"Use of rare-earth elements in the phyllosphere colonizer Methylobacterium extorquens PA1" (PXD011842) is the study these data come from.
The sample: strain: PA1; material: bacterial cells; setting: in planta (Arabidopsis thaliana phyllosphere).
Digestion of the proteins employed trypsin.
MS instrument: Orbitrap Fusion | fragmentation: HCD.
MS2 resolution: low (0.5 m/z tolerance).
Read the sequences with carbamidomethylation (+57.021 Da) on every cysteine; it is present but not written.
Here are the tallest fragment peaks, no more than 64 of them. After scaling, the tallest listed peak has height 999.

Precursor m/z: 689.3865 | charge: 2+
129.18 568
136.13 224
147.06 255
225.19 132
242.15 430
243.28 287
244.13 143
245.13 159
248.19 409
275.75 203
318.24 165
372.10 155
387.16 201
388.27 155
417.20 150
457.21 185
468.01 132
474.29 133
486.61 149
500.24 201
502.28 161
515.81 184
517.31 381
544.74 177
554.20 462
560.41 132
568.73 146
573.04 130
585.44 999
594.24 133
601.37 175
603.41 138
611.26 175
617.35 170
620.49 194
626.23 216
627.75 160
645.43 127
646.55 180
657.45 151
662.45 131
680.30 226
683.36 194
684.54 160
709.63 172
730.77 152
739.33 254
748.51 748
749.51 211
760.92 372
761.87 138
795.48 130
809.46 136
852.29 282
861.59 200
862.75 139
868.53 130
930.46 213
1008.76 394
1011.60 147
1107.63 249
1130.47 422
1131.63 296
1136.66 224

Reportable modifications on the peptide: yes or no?
The answer is no.

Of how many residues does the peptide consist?
12 residues.

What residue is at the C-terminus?
Lysine, written K.

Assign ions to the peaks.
[(129.18, "b2 or y1-H2O"), (136.13, "Y immonium"), (147.06, "y1"), (242.15, "b3"), (417.20, "y3"), (500.24, "b5-NH3"), (517.31, "b5"), (585.44, "y5"), (680.30, "prec-H2O(2+)"), (748.51, "y6"), (749.51, "y6 M+1"), (861.59, "y7"), (862.75, "y7 M+1"), (1008.76, "y8"), (1136.66, "y9")]

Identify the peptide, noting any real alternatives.
GAIQFLYPANRK
Confidence in the match: very high

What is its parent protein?
Maltokinase (treS, A0A1S1P8L9), residues 464 to 475.

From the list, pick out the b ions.
b3 and b5.

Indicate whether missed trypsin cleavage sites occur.
The chain stayed uncut after R11, which makes 1.